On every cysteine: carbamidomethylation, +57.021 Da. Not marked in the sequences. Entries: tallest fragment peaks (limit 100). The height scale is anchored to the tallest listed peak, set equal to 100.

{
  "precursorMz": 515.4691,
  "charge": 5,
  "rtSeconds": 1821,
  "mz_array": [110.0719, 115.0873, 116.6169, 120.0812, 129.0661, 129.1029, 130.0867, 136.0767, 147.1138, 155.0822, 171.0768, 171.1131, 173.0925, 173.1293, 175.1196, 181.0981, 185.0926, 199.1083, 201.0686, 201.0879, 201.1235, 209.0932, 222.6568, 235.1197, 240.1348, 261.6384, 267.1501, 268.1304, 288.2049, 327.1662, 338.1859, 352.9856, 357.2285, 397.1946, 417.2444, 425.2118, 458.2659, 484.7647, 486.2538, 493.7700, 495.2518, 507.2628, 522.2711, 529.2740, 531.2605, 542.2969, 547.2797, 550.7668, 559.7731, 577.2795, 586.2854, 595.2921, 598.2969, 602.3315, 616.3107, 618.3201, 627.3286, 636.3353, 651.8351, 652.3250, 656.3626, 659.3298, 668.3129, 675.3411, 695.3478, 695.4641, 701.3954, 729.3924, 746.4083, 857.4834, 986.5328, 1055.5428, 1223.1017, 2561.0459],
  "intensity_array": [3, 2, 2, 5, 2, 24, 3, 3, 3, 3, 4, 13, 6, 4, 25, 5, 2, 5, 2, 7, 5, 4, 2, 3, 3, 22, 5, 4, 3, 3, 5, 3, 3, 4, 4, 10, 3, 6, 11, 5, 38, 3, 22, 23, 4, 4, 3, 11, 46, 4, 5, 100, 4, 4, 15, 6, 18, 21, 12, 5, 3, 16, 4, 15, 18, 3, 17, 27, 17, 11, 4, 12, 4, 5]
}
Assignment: LSRGDSLKEPTSIAESSRHPSYR
Certainty: 0.99
Precursor mass error: +3.8 ppm | Backbone bonds with an ion: 18 of 22 | From protein: Palmitoyltransferase ZDHHC5 (ZDHHC5, Q9C0B5) | Protein positions: 375-397 | Species: Homo sapiens | Precursor neutral mass: 2572.309 Da
Fragment assignments:
ion	m/z
imm H	110.0719
imm Y	136.0767
int. PT-CO	171.1131
int. AE-CO	173.0925
a2	173.1293
y1	175.1196
int. PT-H2O	181.0981
int. PS	185.0926
int. PT	199.1083
int. AE	201.0879
b2	201.1235
int. HP	235.1197
y4^2+	261.6384
y2	338.1859
b3	357.2285
y10^3+	397.1946
y3	425.2118
int. SLKE	458.2659
b9-H2O^2+	484.7647
b9^2+	493.7700
y8^2+	495.2518
y4	522.2711
b5	529.2740
b10^2+	542.2969
y9-H2O^2+	550.7668
y9^2+	559.7731
y10-H2O^2+	586.2854
y10^2+	595.2921
b6-H2O	598.2969
b6	616.3107
b12-H2O^2+	627.3286
b12^2+	636.3353
y11^2+	651.8351
y5	659.3298
y12^2+	695.3478
a7	701.3954
b7	729.3924
b8	857.4834
b9	986.5328

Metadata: Organism of origin: Homo sapiens. Cleaved with trypsin. Fragmentation = HCD.